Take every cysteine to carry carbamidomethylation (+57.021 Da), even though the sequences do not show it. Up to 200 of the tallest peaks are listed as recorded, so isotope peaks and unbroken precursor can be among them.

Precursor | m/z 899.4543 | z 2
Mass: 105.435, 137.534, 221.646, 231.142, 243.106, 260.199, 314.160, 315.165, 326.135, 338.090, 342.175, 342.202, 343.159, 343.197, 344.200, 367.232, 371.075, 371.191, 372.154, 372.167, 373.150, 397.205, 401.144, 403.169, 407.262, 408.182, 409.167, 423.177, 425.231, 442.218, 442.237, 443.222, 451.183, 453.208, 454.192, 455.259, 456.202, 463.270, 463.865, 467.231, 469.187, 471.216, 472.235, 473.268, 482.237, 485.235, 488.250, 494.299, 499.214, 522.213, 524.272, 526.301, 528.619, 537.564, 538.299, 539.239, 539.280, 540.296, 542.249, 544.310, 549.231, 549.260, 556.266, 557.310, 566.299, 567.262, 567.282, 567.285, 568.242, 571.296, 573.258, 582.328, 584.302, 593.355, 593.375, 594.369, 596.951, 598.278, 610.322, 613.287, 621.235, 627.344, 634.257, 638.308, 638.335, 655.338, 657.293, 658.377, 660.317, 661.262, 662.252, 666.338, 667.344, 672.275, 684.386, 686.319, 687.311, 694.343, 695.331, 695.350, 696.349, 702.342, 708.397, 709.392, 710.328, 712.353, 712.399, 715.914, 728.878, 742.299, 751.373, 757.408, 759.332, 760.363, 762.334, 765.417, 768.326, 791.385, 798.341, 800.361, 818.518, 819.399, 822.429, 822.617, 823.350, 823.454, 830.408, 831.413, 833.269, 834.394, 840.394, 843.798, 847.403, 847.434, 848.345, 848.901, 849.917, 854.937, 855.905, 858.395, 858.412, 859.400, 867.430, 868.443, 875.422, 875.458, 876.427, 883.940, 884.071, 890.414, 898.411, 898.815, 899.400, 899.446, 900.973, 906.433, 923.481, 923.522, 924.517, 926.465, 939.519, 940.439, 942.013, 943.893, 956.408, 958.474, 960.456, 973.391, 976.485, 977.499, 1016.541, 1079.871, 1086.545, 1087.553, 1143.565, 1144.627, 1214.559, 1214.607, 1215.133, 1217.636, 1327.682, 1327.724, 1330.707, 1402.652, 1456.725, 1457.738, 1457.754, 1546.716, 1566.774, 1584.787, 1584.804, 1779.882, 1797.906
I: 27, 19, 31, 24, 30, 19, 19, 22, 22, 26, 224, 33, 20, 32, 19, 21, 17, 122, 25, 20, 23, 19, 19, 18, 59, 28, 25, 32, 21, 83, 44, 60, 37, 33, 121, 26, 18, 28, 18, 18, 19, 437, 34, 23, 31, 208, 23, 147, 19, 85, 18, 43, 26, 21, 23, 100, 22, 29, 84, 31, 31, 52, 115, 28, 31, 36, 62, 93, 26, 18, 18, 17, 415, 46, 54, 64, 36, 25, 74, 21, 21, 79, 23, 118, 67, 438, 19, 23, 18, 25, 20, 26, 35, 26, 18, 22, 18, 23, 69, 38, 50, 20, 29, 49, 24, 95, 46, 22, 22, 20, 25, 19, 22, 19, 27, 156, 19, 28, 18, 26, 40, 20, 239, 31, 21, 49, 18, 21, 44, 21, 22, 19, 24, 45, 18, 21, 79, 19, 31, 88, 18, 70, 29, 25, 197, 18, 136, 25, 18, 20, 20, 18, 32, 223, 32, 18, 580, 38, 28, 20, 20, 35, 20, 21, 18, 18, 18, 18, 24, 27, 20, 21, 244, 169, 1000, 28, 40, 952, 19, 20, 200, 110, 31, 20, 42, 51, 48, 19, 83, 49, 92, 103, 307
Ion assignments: 260.199 is y2 +IK | 407.262 is y3 +F | 494.299 is y4 +S | 593.355 is y5 +V | 708.397 is y6 +D | 765.417 is y7 +G | 822.429 is y8 +G | 923.481 is y9 +T | 1086.545 is y10 +Y | 1143.565 is y11 +G | 1214.607 is y12 +A | 1327.682 is y13 +L | 1456.725 is y14 +E | 728.878 is y14^2+ | 1584.787 is y15 +Q | 849.917 is y16^2+ +N | 342.175 is b3 +VNQ | 471.216 is b4 +E | 584.302 is b5 +L | 655.338 is b6 +A | 712.353 is b7 +G | 875.422 is b8 +Y | 976.485 is b9 +T | 1566.774 is y15-18 | 453.208 is b4-18 | 454.192 is b4-17 | 566.299 is b5-18 | 567.282 is b5-17 | 638.308 is b6-17 | 694.343 is b7-18 | 695.331 is b7-17 | 858.395 is b8-17 | 958.474 is b9-18 | 443.222 is a4 | 627.344 is a6 | 847.434 is a8 | 899.446 is prec^2+ | 1797.906 is prec | 243.106 is int. NQ | 371.191 is int. QEL | 485.235 is int. NQEL | 859.400 is b8-17 iso1 | 876.427 is b8 iso1 | 1087.553 is y10 iso1 | 1457.738 is y14 iso1
Top candidate: VNQELAGYTGGDVSFIK
Estimated probability: 99%
Theoretical neutral mass: 1796.8945 Da
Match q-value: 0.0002
Protein match: Sorting and assembly machinery component 50 homolog (SAMM50, Q9Y512)
Residues: 281-297
Residues the ladder does not order: I16-K17

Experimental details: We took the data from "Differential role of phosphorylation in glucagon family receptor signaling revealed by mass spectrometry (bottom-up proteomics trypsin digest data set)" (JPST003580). Organism(s): Homo sapiens. Conditions of this sample: strain: FreeStyle 293-F; material: cells; treatment: biotinylated GCGR agonist; dose: 1 µM; time: 10 min. Digestion enzyme: trypsin.